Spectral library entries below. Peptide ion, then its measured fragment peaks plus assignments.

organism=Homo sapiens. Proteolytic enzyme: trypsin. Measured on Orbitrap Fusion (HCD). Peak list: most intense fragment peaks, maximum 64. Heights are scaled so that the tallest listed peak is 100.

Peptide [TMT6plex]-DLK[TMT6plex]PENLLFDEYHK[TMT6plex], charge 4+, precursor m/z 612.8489
- 120.080: 32 F immonium
- 136.075: 49 Y immonium
- 156.076: 6
- 226.262: 9
- 227.102: 5 internal PE
- 230.169: 50 cleaved tag
- 234.168: 4
- 235.106: 3 internal FD-CO
- 245.076: 5 internal DE
- 248.166: 4
- 257.170: 66 y(2)^2
- 263.102: 7 internal FD
- 273.210: 3
- 301.130: 6 internal YH
- 338.702: 14 y(3)^2
- 341.144: 10 internal PEN
- 345.196: 12 b(1)
- 375.272: 3
- 376.274: 84 y(1)
- 386.260: 4
- 394.217: 9
- 394.276: 7
- 403.223: 5 y(4)^2
- 408.271: 41 b(3)^2
- 454.230: 3 internal PENL
- 458.279: 3 b(2)
- 460.734: 5 y(5)^2
- 507.320: 4
- 513.333: 62 y(2)
- 521.319: 26 b(5)^2
- 534.268: 3 y(6)^2
- 564.343: 11
- 577.837: 8
- 578.340: 100 b(6)^2
- 580.353: 3
- 620.384: 4
- 620.884: 42
- 634.383: 7
- 634.882: 76 b(7)^2
- 658.413: 5
- 660.425: 3
- 669.422: 3
- 676.395: 19 y(3)
- 677.413: 13
- 677.923: 7
- 682.915: 3 b(8)-NH3^2
- 690.928: 3
- 691.424: 44 b(8)^2
- 764.435: 4
- 764.956: 5 b(9)^2
- 765.089: 4
- 765.459: 7 b(9)^2 13C
- 787.429: 5 y(4)-H2O
- 805.429: 9
- 813.964: 3 b(10)-NH3^2
- 815.533: 7 b(3)
- 821.961: 3
- 822.472: 49 b(10)^2
- 872.996: 5
- 886.992: 12 b(11)^2
- 920.466: 13 y(5)
- 1067.532: 13 y(6)
- 1155.678: 4 b(6)
- 1487.800: 3
Probability correct: 0.99

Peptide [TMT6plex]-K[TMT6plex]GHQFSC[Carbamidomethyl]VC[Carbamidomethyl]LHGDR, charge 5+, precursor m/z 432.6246
- 120.080: 72 F immonium
- 133.043: 36 C(cam) immonium
- 136.075: 26
- 143.118: 9
- 158.092: 8 y(1)-NH3
- 175.118: 52 y(1)
- 195.087: 8
- 226.254: 8
- 226.285: 11
- 230.170: 64 cleaved tag
- 231.112: 11
- 232.110: 17
- 242.616: 19 y(4)^2
- 247.196: 9
- 248.070: 23
- 248.180: 37
- 251.842: 46
- 256.129: 7
- 266.849: 39
- 273.212: 8
- 275.191: 15
- 280.221: 7
- 301.242: 20
- 303.226: 9
- 303.861: 19 b(4)^3
- 308.731: 12
- 322.726: 28 b(2)^2
- 329.237: 17
- 337.874: 20
- 347.168: 51 y(3)
- 367.226: 13
- 369.263: 12
- 375.890: 9
- 376.274: 49
- 376.757: 10
- 377.260: 100
- 391.257: 98 b(3)^2
- 397.899: 13
- 399.772: 10
- 405.717: 9
- 414.223: 7
- 420.233: 10
- 430.908: 9
- 438.262: 13
- 441.287: 11
- 445.265: 14
- 447.237: 21
- 447.312: 12
- 455.286: 21 b(4)^2
- 456.779: 15
- 477.322: 60
- 484.224: 45 y(4)
- 487.306: 16
- 501.813: 15
- 537.331: 10
- 572.333: 12 b(6)^2
- 576.389: 9
- 597.300: 19 y(5)
- 598.324: 12
- 629.835: 7
- 757.337: 40 y(6)
- 856.405: 14 y(7)
- 893.463: 8
- 910.492: 9
Probability correct: 0.99

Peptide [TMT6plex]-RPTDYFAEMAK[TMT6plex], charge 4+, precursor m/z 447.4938
- 120.080: 96 F immonium
- 131.217: 4
- 136.075: 31 Y immonium
- 175.119: 18
- 201.066: 11
- 222.531: 6
- 226.276: 30
- 230.169: 40 cleaved tag
- 271.695: 32
- 299.693: 8
- 312.183: 6
- 314.213: 10
- 343.255: 10
- 350.202: 100 b(4)^2
- 367.743: 6
- 376.275: 96 y(1)
- 376.330: 7
- 399.211: 12
- 401.287: 6
- 414.290: 15
- 431.321: 9
- 431.733: 51 b(5)^2
- 433.296: 20
- 445.297: 12
- 483.257: 7
- 491.270: 50
- 498.277: 6
- 504.771: 7
- 505.268: 79 b(6)^2
- 526.792: 16
- 540.787: 52 b(7)^2
- 542.359: 8
- 578.354: 19 y(3)
- 580.365: 13
- 584.327: 8
- 586.339: 10
- 591.311: 20
- 605.305: 38 b(8)^2
- 606.323: 9
- 682.382: 6
- 699.396: 13 b(4)
- 862.458: 12 b(5)
- 981.546: 6
- 1009.529: 8 b(6)
- 1052.518: 6
- 1080.565: 8 b(7)
- 1081.589: 6
Probability correct: 0.99

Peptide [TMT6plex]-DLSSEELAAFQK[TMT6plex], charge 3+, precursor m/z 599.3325
- 120.080: 61 F immonium
- 121.485: 3
- 165.102: 6
- 185.129: 5 internal LA
- 188.160: 4
- 191.118: 15
- 197.127: 4
- 199.071: 7
- 226.257: 20
- 226.288: 11
- 227.188: 3
- 230.170: 32 cleaved tag
- 241.082: 5 internal EE-H2O
- 243.665: 6
- 244.161: 4 y(2)-NH3^2
- 244.661: 7
- 248.181: 4
- 259.092: 6 internal EE
- 327.541: 3
- 343.252: 4
- 345.194: 9 b(1)
- 363.185: 4
- 372.692: 4
- 376.275: 63 y(1)
- 446.220: 6
- 458.280: 6 b(2)
- 459.288: 6
- 460.280: 4
- 477.321: 5
- 487.308: 23 y(2)-NH3
- 504.333: 49 y(2)
- 545.310: 15 b(3)
- 576.390: 6
- 586.348: 5
- 601.355: 4
- 614.335: 12 b(4)-H2O
- 616.352: 6
- 632.343: 14 b(4)
- 633.343: 17
- 651.401: 26 y(3)
- 652.406: 31
- 671.394: 4
- 685.413: 5
- 722.435: 23 y(4)
- 733.396: 6
- 744.381: 4
- 761.388: 30 b(5)
- 762.389: 43
- 794.478: 6
- 795.472: 6
- 862.432: 6 a(6)
- 863.432: 14
- 890.426: 57 b(6)
- 891.433: 100
- 929.470: 7
- 1003.509: 6 b(7)
- 1004.514: 9
- 1075.540: 5
Probability correct: 0.99